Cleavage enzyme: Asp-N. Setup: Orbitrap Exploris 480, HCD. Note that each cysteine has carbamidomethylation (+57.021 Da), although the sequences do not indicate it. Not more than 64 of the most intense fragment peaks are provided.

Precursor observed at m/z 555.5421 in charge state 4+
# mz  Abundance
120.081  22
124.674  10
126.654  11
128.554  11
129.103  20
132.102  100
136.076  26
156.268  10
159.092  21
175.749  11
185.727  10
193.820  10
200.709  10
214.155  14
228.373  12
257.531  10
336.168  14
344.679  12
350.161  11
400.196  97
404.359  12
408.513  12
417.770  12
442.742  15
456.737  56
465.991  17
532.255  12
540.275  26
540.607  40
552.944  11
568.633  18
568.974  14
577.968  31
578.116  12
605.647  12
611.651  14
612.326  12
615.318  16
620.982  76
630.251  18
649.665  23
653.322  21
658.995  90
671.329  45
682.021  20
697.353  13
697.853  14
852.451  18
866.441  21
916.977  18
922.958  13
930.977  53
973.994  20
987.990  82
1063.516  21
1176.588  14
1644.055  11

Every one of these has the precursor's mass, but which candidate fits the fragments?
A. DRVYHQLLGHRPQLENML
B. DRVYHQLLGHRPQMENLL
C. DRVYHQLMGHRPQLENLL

Choice C, DRVYHQLMGHRPQLENLL.

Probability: 99%
Marked peaks:
132.102 y1+
400.196 b6++
658.995 b16+++
987.990 b16++
620.982 b15+++
456.737 b7++
930.977 b15++
671.329 b5+
540.607 b13+++ 13C
577.968 b14+++
540.275 b13+++
136.076 immonium Y
653.322 b5-H2O+
866.441 b14++
697.853 b11++ 13C
336.168 b5++
697.353 b11++